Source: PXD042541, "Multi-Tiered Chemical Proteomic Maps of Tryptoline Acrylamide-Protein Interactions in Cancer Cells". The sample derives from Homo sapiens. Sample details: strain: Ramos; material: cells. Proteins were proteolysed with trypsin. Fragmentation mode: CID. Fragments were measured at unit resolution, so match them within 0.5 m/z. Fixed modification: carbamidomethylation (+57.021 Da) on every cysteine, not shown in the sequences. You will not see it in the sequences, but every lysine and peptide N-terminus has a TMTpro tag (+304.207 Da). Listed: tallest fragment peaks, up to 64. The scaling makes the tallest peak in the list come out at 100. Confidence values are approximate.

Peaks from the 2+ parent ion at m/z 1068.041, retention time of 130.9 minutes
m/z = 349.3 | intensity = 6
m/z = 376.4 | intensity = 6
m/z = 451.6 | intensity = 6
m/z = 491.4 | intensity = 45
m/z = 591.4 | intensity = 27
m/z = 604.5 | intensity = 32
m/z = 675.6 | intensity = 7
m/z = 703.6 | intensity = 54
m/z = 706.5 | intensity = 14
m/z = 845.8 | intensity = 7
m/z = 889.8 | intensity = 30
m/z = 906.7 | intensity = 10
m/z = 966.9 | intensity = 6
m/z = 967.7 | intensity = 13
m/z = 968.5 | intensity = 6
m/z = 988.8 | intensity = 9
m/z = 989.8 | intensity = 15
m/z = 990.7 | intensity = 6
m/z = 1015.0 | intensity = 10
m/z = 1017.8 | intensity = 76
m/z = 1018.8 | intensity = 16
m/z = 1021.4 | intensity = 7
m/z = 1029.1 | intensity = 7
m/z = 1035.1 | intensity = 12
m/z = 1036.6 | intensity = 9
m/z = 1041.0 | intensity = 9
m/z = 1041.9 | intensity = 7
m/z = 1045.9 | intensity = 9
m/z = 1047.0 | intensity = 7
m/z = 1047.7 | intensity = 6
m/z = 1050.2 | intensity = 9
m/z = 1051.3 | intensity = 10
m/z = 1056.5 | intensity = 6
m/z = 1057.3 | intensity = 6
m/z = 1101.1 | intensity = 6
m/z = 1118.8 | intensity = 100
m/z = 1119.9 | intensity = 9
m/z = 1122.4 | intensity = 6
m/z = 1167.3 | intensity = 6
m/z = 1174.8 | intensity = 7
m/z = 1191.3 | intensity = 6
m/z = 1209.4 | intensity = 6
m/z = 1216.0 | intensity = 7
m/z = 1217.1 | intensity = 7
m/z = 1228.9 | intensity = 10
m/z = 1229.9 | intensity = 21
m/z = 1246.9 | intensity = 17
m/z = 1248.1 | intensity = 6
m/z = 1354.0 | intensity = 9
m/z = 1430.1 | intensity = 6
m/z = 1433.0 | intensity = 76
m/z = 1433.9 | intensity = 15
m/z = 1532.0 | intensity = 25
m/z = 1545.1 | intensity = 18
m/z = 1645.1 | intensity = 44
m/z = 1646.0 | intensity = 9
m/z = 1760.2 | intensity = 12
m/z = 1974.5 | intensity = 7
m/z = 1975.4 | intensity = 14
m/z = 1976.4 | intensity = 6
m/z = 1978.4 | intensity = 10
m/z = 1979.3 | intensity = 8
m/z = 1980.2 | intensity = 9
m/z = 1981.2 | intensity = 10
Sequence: ADLVWQPWEDLESSR
Match probability: 99%
Calculated mass: 2134.0656 Da; Explained intensity: 69%
Fragment annotation:
349.3,y3
376.4,b1
491.4,b2
591.4,y5
604.5,b3
675.6,a4
703.6,b4
706.5,y6
889.8,b5
989.8,a6
1017.8,b6
1018.8,b6 isotope
1118.8,y9
1119.9,y9 isotope
1228.9,y10-H2O
1229.9,y10-NH3
1246.9,y10
1430.1,b9
1433.0,y11
1433.9,y11 isotope
1532.0,y12
1545.1,b10
1645.1,y13
1646.0,y13 isotope
1760.2,y14